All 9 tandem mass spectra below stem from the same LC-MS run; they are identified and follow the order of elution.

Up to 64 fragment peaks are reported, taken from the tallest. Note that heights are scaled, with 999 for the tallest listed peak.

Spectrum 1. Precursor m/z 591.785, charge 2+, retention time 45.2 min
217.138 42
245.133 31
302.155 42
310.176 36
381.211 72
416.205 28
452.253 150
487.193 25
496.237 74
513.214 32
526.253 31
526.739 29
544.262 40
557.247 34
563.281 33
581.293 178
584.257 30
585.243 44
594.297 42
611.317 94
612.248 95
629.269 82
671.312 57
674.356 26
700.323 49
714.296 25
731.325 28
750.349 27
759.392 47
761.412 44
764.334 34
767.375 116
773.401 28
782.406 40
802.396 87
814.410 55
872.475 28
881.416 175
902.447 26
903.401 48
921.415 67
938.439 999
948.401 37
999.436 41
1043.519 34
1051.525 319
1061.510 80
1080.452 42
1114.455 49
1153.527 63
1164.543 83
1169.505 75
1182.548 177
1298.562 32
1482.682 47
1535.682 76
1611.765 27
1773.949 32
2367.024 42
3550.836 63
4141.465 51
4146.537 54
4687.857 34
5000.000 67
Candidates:
#1 MLGNWEAAYK, probability 99%
Modified residues: none | Chemical formula: C54H79N13O15S | Precursor neutral mass: 1181.555 Da
Fragment annotation: 217.138 = a2, 245.133 = b2, 302.155 = b3, 310.176 = y2, 381.211 = y3, 452.253 = y4, 487.193 = int. GNWE, 563.281 = y5-H2O, 581.293 = y5, 584.257 = b5-H2O, 585.243 = b5-NH3, 714.296 = b6-NH3, 731.325 = b6, 750.349 = y6-NH3, 767.375 = y6, 881.416 = y7, 921.415 = y8-NH3, 938.439 = y8, 1051.525 = y9

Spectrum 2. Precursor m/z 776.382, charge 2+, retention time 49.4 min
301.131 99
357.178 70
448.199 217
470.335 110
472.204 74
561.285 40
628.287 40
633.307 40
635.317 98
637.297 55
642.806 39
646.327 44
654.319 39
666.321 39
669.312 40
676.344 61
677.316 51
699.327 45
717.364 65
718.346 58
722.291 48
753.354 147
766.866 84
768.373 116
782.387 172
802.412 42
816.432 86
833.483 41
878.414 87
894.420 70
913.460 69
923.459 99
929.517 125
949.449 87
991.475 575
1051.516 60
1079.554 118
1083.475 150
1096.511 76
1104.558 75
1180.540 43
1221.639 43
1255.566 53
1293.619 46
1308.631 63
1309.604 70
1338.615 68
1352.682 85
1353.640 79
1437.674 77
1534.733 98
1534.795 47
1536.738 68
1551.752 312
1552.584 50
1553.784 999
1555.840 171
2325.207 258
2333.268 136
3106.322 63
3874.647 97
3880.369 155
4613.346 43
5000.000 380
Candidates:
#1 NWFIPQQYHYR, probability 90%
Modified residues: none | Chemical formula: C75H98N20O17 | Precursor neutral mass: 1550.749 Da
Fragment annotation: 301.131 = b2, 448.199 = b3, 561.285 = b4, 894.420 = y6, 991.475 = y7, 1104.558 = y8, 1551.752 = precursor

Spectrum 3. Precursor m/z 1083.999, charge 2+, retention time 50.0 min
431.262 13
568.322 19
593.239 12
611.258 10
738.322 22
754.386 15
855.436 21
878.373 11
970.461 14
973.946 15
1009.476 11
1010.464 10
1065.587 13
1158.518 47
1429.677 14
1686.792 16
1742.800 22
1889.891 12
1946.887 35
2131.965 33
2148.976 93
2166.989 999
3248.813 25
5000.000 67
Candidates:
#1 GYGFGQGAGTLGMDTGEHLGNK, probability 90%
Modified residues: none | Chemical formula: C92H139N27O32S | Precursor neutral mass: 2165.983 Da
Fragment annotation: 431.262 = y4, 568.322 = y5, 593.239 = b6-NH3, 738.322 = b8, 754.386 = y7, 855.436 = y8, 970.461 = y9, 1009.476 = b11, 1158.518 = y11, 1429.677 = y14, 1889.891 = y19, 2166.989 = precursor

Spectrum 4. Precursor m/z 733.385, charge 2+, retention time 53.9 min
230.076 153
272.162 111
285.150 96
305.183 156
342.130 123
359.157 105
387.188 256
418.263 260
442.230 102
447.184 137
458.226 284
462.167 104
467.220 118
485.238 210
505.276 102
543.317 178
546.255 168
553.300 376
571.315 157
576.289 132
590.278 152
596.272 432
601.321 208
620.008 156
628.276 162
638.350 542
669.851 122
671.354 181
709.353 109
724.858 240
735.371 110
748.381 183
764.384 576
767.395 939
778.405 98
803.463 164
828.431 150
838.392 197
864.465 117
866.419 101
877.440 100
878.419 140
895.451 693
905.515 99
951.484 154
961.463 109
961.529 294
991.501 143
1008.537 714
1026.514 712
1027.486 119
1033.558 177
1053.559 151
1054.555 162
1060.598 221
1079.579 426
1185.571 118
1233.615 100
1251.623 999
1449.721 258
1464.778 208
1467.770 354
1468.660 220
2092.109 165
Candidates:
#1 TLGDALQEGYIASK, probability 99%
Modified residues: none | Chemical formula: C64H104N16O23 | Source protein: long-chain-fatty-acid--CoA ligase (XAT740_LOCUS29932, A0A815F5E8) | Precursor neutral mass: 1464.755 Da
Fragment annotation: 272.162 = b3, 305.183 = y3, 387.188 = b4, 418.263 = y4, 442.230 = int. ALQE, 458.226 = b5, 543.317 = a6, 553.300 = b6-H2O, 571.315 = b6, 638.350 = y6, 724.858 = precursor-NH3^2, 767.395 = y7, 877.440 = y8-H2O, 878.419 = y8-NH3, 895.451 = y8, 991.501 = y9-NH3, 1008.537 = y9, 1079.579 = y10, 1233.615 = y12-H2O, 1251.623 = y12

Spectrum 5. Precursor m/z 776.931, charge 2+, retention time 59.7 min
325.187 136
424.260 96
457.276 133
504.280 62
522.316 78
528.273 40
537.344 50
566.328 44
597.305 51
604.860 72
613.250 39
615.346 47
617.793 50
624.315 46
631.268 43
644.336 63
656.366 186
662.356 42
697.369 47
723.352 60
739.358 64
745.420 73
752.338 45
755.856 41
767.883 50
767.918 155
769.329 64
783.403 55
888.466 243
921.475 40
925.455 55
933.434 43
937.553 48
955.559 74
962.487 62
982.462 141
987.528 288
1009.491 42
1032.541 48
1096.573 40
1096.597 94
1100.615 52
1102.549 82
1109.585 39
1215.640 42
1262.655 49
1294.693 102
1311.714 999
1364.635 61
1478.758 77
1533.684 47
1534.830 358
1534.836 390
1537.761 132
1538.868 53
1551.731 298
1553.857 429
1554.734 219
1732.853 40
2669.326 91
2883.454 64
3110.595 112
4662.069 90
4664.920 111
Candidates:
#1 QLPNIVIC[Carbamidomethyl]GTPGVGK, probability 90%
Modified residues: carbamidomethylation on C8 | Chemical formula: C68H117N19O20S | Precursor neutral mass: 1551.847 Da
Fragment annotation: 325.187 = int. LPN, 457.276 = y5, 566.328 = b5, 615.346 = y7, 656.366 = y13^2, 697.369 = int. PNIVIC[Carbamidomethyl], 767.918 = precursor-H2O^2, 888.466 = y9, 921.475 = b8-NH3, 987.528 = y10, 1096.573 = b10, 1100.615 = y11, 1294.693 = y13-NH3, 1311.714 = y13

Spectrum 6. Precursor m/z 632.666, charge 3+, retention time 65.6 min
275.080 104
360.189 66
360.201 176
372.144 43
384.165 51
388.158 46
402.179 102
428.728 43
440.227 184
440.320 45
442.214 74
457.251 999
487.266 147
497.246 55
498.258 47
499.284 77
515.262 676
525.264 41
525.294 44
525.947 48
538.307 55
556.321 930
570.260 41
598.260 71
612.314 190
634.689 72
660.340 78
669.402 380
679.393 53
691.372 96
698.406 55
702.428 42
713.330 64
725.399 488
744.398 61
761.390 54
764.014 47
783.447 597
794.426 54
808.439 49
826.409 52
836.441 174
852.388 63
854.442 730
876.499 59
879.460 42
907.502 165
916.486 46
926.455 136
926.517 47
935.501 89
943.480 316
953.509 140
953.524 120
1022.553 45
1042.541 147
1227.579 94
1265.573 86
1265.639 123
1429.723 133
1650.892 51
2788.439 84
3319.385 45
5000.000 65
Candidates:
#1 HTYLPLEVC[Carbamidomethyl]NIVPGQR, probability 99%
Modified residues: carbamidomethylation on C9 | Chemical formula: C84H134N24O24S | Precursor neutral mass: 1894.976 Da
Fragment annotation: 275.080 = int. C[Carbamidomethyl]N, 360.201 = y3, 384.165 = b3-H2O, 402.179 = b3, 440.227 = y4-NH3, 457.251 = y4, 487.266 = a4, 497.246 = b4-H2O, 515.262 = b4, 556.321 = y5, 612.314 = b5, 669.402 = y6, 691.372 = y12^2, 713.330 = int. PLEVC[Carbamidomethyl]N, 725.399 = b6, 783.447 = y7, 836.441 = b7-H2O, 854.442 = b7, 926.455 = y8-NH3, 935.501 = b8-H2O, 943.480 = y8, 953.509 = b8, 1042.541 = y9, 1227.579 = b10

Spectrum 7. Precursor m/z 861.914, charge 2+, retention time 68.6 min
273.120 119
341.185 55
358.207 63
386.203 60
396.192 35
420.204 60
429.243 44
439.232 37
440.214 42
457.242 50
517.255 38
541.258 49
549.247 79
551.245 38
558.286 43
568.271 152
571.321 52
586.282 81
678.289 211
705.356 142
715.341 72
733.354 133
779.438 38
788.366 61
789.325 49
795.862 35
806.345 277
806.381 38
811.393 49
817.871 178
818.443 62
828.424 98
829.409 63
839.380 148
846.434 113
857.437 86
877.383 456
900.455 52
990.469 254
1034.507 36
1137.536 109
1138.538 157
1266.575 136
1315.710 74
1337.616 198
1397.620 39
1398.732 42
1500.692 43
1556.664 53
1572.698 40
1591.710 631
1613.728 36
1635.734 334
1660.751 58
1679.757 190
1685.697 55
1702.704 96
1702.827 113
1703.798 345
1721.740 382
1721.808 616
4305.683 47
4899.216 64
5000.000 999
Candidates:
#1 TNGLAEFIAQEEMNR, probability 99%
Modified residues: none | Chemical formula: C72H115N21O26S | Precursor neutral mass: 1721.813 Da
Fragment annotation: 273.120 = b3, 358.207 = a4, 386.203 = b4, 420.204 = y3, 429.243 = a5, 439.232 = b5-H2O, 440.214 = b5-NH3, 457.242 = b5, 549.247 = y4, 558.286 = a6, 568.271 = b6-H2O, 586.282 = b6, 678.289 = y5, 705.356 = a7, 715.341 = b7-H2O, 733.354 = b7, 789.325 = y6-NH3, 806.345 = y6, 811.393 = y14^2, 818.443 = a8, 828.424 = b8-H2O, 829.409 = b8-NH3, 846.434 = b8, 877.383 = y7, 900.455 = b9-NH3, 990.469 = y8, 1137.536 = y9, 1266.575 = y10, 1337.616 = y11

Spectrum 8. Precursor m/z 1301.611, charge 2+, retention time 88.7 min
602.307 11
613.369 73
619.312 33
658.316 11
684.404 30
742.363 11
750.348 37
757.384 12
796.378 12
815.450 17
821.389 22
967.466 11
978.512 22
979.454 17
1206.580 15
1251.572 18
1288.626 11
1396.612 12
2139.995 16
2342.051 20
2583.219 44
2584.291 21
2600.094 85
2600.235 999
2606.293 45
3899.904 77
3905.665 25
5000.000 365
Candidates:
#1 FLSDGVMAGTLC[Carbamidomethyl]GSPMYMAPEVIR, probability 90%
Modified residues: carbamidomethylation on C12 | Chemical formula: C113H180N28O34S4 | Precursor neutral mass: 2601.207 Da
Fragment annotation: 613.369 = y5, 619.312 = b6, 684.404 = y6, 750.348 = b7, 815.450 = y7, 821.389 = b8, 978.512 = y8, 979.454 = b10, 1206.580 = y10, 1396.612 = b14, 2139.995 = y20, 2342.051 = y22

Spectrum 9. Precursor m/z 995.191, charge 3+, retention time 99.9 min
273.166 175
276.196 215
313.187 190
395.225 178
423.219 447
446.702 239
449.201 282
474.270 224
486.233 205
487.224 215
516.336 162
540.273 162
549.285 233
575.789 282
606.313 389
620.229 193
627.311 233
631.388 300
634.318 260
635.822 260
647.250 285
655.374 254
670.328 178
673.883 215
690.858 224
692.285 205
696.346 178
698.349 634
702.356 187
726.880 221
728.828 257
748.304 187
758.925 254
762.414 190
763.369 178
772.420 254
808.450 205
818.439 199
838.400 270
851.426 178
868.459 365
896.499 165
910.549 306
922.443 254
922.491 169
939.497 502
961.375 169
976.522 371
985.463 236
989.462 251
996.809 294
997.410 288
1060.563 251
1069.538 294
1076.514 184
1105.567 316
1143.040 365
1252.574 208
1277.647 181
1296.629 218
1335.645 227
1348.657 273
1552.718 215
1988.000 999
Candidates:
#1 AQIAENAGLAQEALAALAATENFAEINLR, probability 90%
Modified residues: none | Chemical formula: C129H211N37O44 | Precursor neutral mass: 2982.551 Da
Fragment annotation: 313.187 = b3, 627.311 = b6, 698.349 = b7, 851.426 = b9-NH3, 868.459 = b9, 939.497 = b10, 976.522 = y8, 1105.567 = y9, 1277.647 = y11

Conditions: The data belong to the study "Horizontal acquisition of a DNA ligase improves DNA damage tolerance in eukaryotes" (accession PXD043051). This one is from Adineta vaga. Cleavage enzyme: trypsin. Data were collected on timsTOF Pro.